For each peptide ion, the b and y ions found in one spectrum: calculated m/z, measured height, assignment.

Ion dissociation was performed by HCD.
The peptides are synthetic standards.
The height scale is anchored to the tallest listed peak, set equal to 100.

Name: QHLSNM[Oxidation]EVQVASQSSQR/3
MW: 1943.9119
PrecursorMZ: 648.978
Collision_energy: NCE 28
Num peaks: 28
175.119 6 y1
266.125 3 b2
346.670 3 y6 2+
364.163 11 b6 2+
379.209 4 b3
382.188 5 y7 2+
390.210 8 y3
428.685 39 b7 2+
431.723 3 y8 2+
477.242 28 y4
478.219 29 b8 2+
495.752 3 y9 2+
542.248 40 b9 2+
580.284 4 b5
591.782 18 b10 2+
605.300 20 y5
627.301 6 b11 2+
670.817 2 b12 2+
692.332 71 y6
727.319 9 b6
763.369 100 y7
856.362 33 b7
862.438 49 y8
955.430 22 b8
990.496 51 y9
1083.489 14 b9
1089.565 3 y10
1182.557 4 b10

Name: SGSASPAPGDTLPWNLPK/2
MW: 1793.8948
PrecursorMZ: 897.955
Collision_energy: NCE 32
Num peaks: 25
145.061 4 b2
147.113 4 y1
232.093 17 b3
244.166 42 y2
303.130 10 b4
357.250 8 y3
390.162 19 b5
471.293 8 y4
487.215 5 b6
558.252 17 b7
619.332 69 y11 2+
654.851 9 y12 2+
657.372 4 y5
703.377 11 y13 2+
746.893 4 y14 2+
754.425 100 y6
867.509 9 y7
968.556 15 y8
1041.485 3 b12
1083.583 6 y9
1140.605 11 y10
1237.658 85 y11
1308.695 12 y12
1405.747 47 y13
1492.779 5 y14

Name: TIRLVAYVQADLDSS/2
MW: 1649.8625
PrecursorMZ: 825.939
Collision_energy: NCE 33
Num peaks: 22
106.050 4 y1
193.082 20 y2
215.139 5 b2
308.109 6 y3
371.240 11 b3
409.250 14 b7 2+
421.193 5 y4
458.784 19 b8 2+
484.324 7 b4
522.814 5 b9 2+
558.332 5 b10 2+
583.393 36 b5
607.257 5 y6
654.430 43 b6
735.316 3 y7
817.493 98 b7
916.561 100 b8
1044.620 55 b9
1115.657 21 b10
1230.684 82 b11
1343.768 13 b12
1458.795 12 b13

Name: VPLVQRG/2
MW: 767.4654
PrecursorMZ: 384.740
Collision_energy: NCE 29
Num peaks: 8
197.128 6 b2
232.140 2 y2
310.213 4 b3
335.206 100 y6 2+
360.199 15 y3
459.267 82 y4
572.352 96 y5
669.404 50 y6

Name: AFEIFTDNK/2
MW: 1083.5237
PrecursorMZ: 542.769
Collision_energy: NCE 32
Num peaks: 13
147.113 4 y1
219.113 100 b2
261.156 43 y2
312.653 7 y5 2+
348.155 48 b3
376.183 21 y3
461.239 4 b4
477.230 43 y4
507.251 2 y8 2+
624.299 77 y5
737.383 51 y6
866.425 60 y7
1013.494 3 y8

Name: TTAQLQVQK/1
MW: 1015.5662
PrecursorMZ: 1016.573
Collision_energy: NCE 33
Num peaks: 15
147.113 9 y1
203.103 34 b2
274.140 7 b3
275.171 26 y2
374.240 48 y3
402.198 100 b4
502.298 57 y4
515.282 78 b5
615.382 45 y5
643.341 46 b6
742.409 37 b7
743.441 14 y6
814.478 19 y7
870.468 5 b8
915.526 5 y8

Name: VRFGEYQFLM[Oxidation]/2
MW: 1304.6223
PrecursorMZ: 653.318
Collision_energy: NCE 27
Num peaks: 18
166.053 100 y1
256.177 6 b2
279.137 60 y2
376.690 2 b6 2+
403.245 1 b3
426.206 19 y3
440.719 17 b7 2+
460.267 2 b4
514.253 20 b8 2+
554.264 4 y4
570.795 5 b9 2+
589.309 15 b5
717.328 3 y5
752.373 16 b6
880.431 77 b7
1027.500 98 b8
1050.460 2 y8
1140.584 80 b9

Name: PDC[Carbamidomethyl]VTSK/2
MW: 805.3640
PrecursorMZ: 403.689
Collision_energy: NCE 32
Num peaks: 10
147.113 38 y1
213.087 27 b2
234.145 40 y2
335.193 58 y3
373.118 38 b3
434.261 18 y4
472.186 10 b4
573.234 4 b5
594.292 46 y5
709.319 100 y6

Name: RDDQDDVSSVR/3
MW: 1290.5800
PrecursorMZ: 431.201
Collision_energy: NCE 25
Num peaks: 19
175.119 6 y1
224.629 3 y4 2+
258.114 2 b4 2+
272.135 2 b2
274.164 2 y5 2+
274.187 4 y2
315.628 2 b5 2+
361.219 17 y3
373.141 4 b6 2+
387.162 9 b3
448.251 100 y4
466.191 2 b8 2+
515.221 14 b4
547.320 17 y5
630.248 13 b5
662.347 8 y6
745.275 72 b6
777.374 3 y7
844.343 4 b7

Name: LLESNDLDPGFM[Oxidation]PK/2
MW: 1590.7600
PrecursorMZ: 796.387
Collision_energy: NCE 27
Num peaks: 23
227.175 37 b2
244.166 15 y2
356.218 12 b3
391.201 10 y3
443.250 4 b4
538.269 2 y4
557.293 2 b5
595.291 3 y5
618.782 1 y11 2+
672.320 8 b6
683.303 4 y12 2+
692.344 100 y6
739.845 3 y13 2+
785.404 3 b7
807.371 25 y7
900.431 9 b8
920.455 12 y8
1035.482 9 y9
1149.525 8 y10
1201.573 1 b11
1236.557 17 y11
1348.609 4 b12
1365.599 13 y12

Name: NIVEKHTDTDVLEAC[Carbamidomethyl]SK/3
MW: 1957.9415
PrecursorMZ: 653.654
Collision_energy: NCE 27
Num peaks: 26
147.113 7 y1
234.145 32 y2
354.173 10 y6 2+
394.175 16 y3
465.213 43 y4
469.241 11 b8 2+
511.745 6 y9 2+
519.764 6 b9 2+
577.278 43 b10 2+
594.255 77 y5
626.812 33 b11 2+
683.354 10 b12 2+
688.312 19 y12 2+
707.339 100 y6
721.399 5 b6
806.408 31 y7
863.409 4 b15 2+
921.435 18 y8
922.957 11 y16 2+
937.474 7 b8
1022.482 18 y9
1137.509 6 y10
1153.548 18 b10
1238.557 10 y11
1252.617 15 b11
1375.616 6 y12

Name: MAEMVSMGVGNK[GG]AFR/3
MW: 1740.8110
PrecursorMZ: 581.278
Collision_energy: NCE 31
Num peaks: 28
175.119 14 y1
203.085 49 b2
318.185 2 y4 2+
322.187 15 y2
332.127 54 b3
375.206 4 y5 2+
393.224 20 y3
403.717 13 y6 2+
453.251 7 y7 2+
463.168 7 b4
481.762 15 y8 2+
547.282 20 y9 2+
562.236 1 b5
590.798 32 y10 2+
635.362 11 y4
640.332 17 y11 2+
649.268 4 b6
705.853 14 y12 2+
749.405 19 y5
770.374 9 y13 2+
805.893 7 y14 2+
806.427 100 y6
837.330 3 b8
905.495 17 y7
962.517 67 y8
1093.557 19 y9
1180.589 39 y10
1279.658 6 y11